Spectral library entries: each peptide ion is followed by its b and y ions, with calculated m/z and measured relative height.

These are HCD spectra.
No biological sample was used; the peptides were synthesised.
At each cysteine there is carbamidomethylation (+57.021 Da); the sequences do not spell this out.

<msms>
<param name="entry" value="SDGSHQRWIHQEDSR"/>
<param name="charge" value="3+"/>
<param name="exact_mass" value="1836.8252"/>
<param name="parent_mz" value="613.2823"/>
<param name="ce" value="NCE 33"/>
<mz>1204.561 1070.501 1067.502 954.418 884.422 875.904 832.364 818.390 788.848 771.338 768.338 746.364 731.335 677.834 666.813 634.279 613.805 612.237 602.784 535.754 534.255 506.221 484.179 477.712 442.715 386.173 384.673 377.178 262.151 260.088 203.066 175.119</mz>
<y>3 2 17 5 4 5 2 21 45 30 5 14 4 16 7 26 17 3 13 1 11 11 3 14 2 19 6 5 100 3 7 5</y>
<annotation>"b10" "y8" "b9" "b8" "y7" "y14²⁺" "b14²⁺" "y13²⁺" "b13²⁺" "y6" "b7" "y11²⁺" "b12²⁺" "y10²⁺" "b11²⁺" "y5" "y9²⁺" "b6" "b10²⁺" "y8²⁺" "b9²⁺" "y4" "b5" "b8²⁺" "y7²⁺" "y6²⁺" "b7²⁺" "y3" "y2" "b3" "b2" "y1"</annotation>
</msms>

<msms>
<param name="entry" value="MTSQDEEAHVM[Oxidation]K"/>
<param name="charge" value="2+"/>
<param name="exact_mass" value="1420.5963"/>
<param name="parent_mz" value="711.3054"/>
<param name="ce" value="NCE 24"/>
<mz>1290.563 1275.498 1189.515 1128.463 1102.483 1029.394 974.425 859.398 730.355 645.785 638.253 601.313 595.261 563.213 551.745 530.276 448.186 393.217 294.148 233.095 147.113</mz>
<y>4 5 31 16 10 15 32 18 12 47 5 15 100 7 4 16 4 11 18 30 6</y>
<annotation>"y11" "b11" "y10" "b10" "y9" "b9" "y8" "y7" "y6" "y11²⁺" "b11²⁺" "y5" "y10²⁺" "b5" "y9²⁺" "y4" "b4" "y3" "y2" "b2" "y1"</annotation>
</msms>

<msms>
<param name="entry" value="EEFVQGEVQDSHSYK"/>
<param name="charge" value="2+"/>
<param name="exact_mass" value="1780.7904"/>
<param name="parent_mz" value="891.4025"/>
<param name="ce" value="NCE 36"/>
<mz>1149.517 963.453 864.385 736.326 621.299 534.267 406.161 397.208 259.092 147.113</mz>
<y>39 13 20 15 28 18 31 16 100 12</y>
<annotation>"y10" "y8" "y7" "y6" "y5" "y4" "b3" "y3" "b2" "y1"</annotation>
</msms>

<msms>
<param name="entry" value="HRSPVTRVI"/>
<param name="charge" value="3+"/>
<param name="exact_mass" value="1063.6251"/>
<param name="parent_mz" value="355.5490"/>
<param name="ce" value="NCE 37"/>
<mz>771.472 684.440 678.368 587.388 577.320 488.319 464.290 417.738 387.271 381.199 339.688 294.167 289.164 239.630 231.170 191.103 147.587 132.102</mz>
<y>4 16 2 32 6 100 9 3 12 24 2 29 10 12 10 45 79 6</y>
<annotation>"y7" "y6" "b6" "y5" "b5" "y4" "y8²⁺" "b7²⁺" "y3" "b3" "b6²⁺" "b2" "b5²⁺" "b4²⁺" "y2" "b3²⁺" "b2²⁺" "y1"</annotation>
</msms>